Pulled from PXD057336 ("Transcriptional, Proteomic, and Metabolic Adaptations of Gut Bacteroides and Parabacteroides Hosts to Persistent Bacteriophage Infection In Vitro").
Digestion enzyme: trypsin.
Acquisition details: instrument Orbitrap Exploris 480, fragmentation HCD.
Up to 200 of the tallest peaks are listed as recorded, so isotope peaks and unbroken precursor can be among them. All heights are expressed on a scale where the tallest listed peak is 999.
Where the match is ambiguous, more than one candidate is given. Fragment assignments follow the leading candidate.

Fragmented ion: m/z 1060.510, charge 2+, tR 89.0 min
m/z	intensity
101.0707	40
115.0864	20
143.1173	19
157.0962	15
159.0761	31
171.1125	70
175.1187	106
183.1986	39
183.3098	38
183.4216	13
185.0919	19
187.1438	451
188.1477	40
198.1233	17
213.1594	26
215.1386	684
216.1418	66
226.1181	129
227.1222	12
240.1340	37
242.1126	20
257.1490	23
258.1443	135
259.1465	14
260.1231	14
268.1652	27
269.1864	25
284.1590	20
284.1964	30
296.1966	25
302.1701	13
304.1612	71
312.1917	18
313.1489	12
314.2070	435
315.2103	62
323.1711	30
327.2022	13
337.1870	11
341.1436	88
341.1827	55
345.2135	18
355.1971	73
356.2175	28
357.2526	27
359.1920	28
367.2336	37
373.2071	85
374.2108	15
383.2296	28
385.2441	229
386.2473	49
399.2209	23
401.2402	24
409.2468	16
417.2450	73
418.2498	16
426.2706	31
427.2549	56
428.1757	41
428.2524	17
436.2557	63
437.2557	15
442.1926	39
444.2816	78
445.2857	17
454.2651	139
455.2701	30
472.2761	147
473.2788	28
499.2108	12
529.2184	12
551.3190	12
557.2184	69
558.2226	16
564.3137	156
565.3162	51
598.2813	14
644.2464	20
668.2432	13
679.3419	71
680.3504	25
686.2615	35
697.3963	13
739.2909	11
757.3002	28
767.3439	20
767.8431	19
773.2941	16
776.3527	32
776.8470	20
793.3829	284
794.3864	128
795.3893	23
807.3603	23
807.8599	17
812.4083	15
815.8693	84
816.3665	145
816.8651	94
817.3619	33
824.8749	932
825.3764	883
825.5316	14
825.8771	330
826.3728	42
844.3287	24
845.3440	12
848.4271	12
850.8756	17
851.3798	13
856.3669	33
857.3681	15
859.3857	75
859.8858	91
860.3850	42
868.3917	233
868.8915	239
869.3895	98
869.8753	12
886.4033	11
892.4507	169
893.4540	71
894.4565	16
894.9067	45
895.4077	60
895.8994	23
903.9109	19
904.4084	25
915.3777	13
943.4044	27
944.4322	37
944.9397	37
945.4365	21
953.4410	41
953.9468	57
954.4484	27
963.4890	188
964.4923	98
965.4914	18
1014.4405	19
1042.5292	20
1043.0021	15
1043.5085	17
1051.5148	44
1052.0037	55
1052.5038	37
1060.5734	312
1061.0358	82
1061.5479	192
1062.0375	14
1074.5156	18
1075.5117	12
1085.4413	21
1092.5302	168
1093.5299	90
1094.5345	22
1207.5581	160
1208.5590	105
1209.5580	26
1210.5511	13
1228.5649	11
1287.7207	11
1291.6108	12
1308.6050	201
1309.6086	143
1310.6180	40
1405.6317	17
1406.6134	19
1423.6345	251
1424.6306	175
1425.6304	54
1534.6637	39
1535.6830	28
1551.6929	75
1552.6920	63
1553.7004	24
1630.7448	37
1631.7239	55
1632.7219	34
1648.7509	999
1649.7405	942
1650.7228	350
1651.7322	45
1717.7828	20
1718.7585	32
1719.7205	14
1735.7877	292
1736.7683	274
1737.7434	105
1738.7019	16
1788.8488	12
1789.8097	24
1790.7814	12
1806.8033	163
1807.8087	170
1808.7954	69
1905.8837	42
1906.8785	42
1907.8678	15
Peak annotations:
175.1187: y1 +R
304.1612: y2 +E
417.2450: y3 +L
564.3137: y4 +F
679.3419: y5 +D
793.3829: y6 +N
892.4507: y7 +V
963.4890: y8 +A
1092.5302: y9 +E
1207.5581: y10 +D
1308.6050: y11 +T
1423.6345: y12 +D
1551.6929: y13 +Q
776.3527: y13^2+
1648.7509: y14 +P
824.8749: y14^2+
1735.7877: y15 +S
868.3917: y15^2+
1806.8033: y16 +A
903.9109: y16^2+
1905.8837: y17 +V
953.4410: y17^2+
215.1386: b2 +TI
314.2070: b3 +V
385.2441: b4 +A
472.2761: b5 +S
812.4083: b8 +PQD
1228.5649: b12
1074.5156: y9-H2O
1405.6317: y12-H2O
1406.6134: y12-NH3
1534.6637: y13-NH3
767.3439: y13-H2O^2+
1630.7448: y14-H2O
1631.7239: y14-NH3
815.8693: y14-H2O^2+
816.3665: y14-NH3^2+
1718.7585: y15-NH3
859.3857: y15-H2O^2+
859.8858: y15-NH3^2+
894.9067: y16-H2O^2+
944.4322: y17-H2O^2+
296.1966: b3-H2O
367.2336: b4-H2O
454.2651: b5-H2O
551.3190: b6-H2O
187.1438: a2
444.2816: a5
1052.0037: precursor-NH3^2+
143.1173: int. VA-CO
157.0962: int. SP-CO
159.0761: int. AS
171.1125: int. VA
185.0919: int. SP
198.1233: int. PQ-CO
213.1594: int. IV
226.1181: int. PQ
240.1340: int. VAS-H2O
258.1443: int. VAS
284.1964: int. IVA
313.1489: int. SPQ
341.1436: int. PQD
355.1971: int. VASP
428.1757: int. SPQD
442.1926: int. PQDT
557.2184: int. PQDTD
686.2615: int. PQDTDE
101.0707: immonium Q
188.1477: a2 isotope
216.1418: b2 isotope
227.1222: int. PQ isotope
259.1465: int. VAS isotope
315.2103: b3 isotope
386.2473: b4 isotope
418.2498: y3 isotope
445.2857: a5 isotope
455.2701: b5-H2O isotope
473.2788: b5 isotope
558.2226: int. PQDTD isotope
565.3162: y4 isotope
680.3504: y5 isotope
767.8431: y13-H2O^2+ isotope
794.3864: y6 isotope
795.3893: y6 2nd isotope
816.8651: y14-NH3^2+ isotope
817.3619: y14-NH3^2+ 2nd isotope
825.3764: y14^2+ isotope
825.8771: y14^2+ 2nd isotope
826.3728: y14^2+ 3rd isotope
860.3850: y15-NH3^2+ isotope
868.8915: y15^2+ isotope
869.3895: y15^2+ 2nd isotope
893.4540: y7 isotope
894.4565: y7 2nd isotope
895.4077: y16-H2O^2+ isotope
904.4084: y16^2+ isotope
944.9397: y17-H2O^2+ isotope
945.4365: y17-H2O^2+ 2nd isotope
953.9468: y17^2+ isotope
954.4484: y17^2+ 2nd isotope
964.4923: y8 isotope
965.4914: y8 2nd isotope
1052.5038: precursor-NH3^2+ isotope
1075.5117: y9-H2O isotope
1093.5299: y9 isotope
1094.5345: y9 2nd isotope
1208.5590: y10 isotope
1209.5580: y10 2nd isotope
1210.5511: y10 3rd isotope
1309.6086: y11 isotope
1310.6180: y11 2nd isotope
1424.6306: y12 isotope
1425.6304: y12 2nd isotope
1552.6920: y13 isotope
1553.7004: y13 2nd isotope
1632.7219: y14-NH3 isotope
1649.7405: y14 isotope
1807.8087: y16 isotope
1906.8785: y17 isotope
1907.8678: y17 2nd isotope
Matches:
  TIVASPQDTDEAVNDFLER	99%
Modifications: none
Monoisotopic mass: 2119.0069 Da
Matched intensity: 82%
Measured neutral mass: 2119.005 Da
Residues the ladder does not order: T1-I2